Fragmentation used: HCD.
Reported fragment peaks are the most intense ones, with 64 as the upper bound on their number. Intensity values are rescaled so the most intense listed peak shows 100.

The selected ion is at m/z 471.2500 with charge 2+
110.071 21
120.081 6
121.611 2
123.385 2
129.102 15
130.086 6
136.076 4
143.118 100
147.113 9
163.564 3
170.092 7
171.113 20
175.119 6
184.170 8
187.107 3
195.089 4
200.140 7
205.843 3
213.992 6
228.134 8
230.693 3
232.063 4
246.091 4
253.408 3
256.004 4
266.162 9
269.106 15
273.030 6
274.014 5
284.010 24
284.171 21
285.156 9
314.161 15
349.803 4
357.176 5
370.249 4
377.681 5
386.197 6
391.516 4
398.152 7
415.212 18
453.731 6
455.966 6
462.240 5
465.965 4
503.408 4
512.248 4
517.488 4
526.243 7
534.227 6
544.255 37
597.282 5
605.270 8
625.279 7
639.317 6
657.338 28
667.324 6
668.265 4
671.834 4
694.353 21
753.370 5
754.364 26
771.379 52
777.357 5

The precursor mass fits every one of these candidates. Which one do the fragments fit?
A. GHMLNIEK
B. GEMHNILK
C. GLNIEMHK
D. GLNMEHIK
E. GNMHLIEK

C, namely GLNIEMHK. In terms of matched b and y ions, the counts are 2 for A, 1 for B, 9 for C, 6 for D and 1 for E.

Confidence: confident
Peak labels:
- y1, 147.11
- y2, 284.17
- y3, 415.21
- y4, 544.26
- y5, 657.34
- y6, 771.38
- y6(2+), 386.20
- b2, 171.11
- b3, 285.16
- y1-H2O, 129.10
- y1-NH3, 130.09
- y2-H2O, 266.16
- y4-H2O, 526.24
- y6-H2O, 753.37
- y6-NH3(2+), 377.68
- a2, 143.12
- precursor-H2O(2+), 462.24
- LN-CO internal, 200.14
- LN internal, 228.13
- MH internal, 269.11
- NIE internal, 357.18
- imm(H), 110.07